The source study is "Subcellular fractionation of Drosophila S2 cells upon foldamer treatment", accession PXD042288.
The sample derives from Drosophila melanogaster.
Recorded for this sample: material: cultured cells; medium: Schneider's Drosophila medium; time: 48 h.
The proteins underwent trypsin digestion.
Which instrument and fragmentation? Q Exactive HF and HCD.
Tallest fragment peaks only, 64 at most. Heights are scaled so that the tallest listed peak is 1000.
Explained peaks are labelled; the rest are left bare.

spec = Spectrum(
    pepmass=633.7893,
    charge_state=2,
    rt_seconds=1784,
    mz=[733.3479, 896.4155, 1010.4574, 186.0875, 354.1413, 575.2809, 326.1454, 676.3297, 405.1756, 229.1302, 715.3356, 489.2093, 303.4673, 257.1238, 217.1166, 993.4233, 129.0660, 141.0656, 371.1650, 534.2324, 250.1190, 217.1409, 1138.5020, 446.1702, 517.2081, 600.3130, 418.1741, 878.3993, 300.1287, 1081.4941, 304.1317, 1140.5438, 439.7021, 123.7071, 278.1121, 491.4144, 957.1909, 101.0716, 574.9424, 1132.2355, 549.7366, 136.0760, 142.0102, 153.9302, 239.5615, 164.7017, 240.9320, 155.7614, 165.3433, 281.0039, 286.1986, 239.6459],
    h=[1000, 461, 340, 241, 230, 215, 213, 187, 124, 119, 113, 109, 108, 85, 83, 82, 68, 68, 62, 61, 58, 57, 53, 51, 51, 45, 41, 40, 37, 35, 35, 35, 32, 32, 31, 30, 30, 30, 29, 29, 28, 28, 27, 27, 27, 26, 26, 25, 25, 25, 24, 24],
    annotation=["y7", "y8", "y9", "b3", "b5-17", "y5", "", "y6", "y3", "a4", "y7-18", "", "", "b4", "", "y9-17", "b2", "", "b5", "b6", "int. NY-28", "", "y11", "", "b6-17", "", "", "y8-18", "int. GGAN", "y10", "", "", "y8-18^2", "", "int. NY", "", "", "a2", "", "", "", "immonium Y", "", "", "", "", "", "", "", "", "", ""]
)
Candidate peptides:
* AGGANYGTGIRDN[Deamidated] (98%)
Modifications: deamidation on N13
Elemental formula: C51H79N17O21
Share of listed intensity explained: 75%
Order taken from the database: A1-G2, G9-I10, R11-N13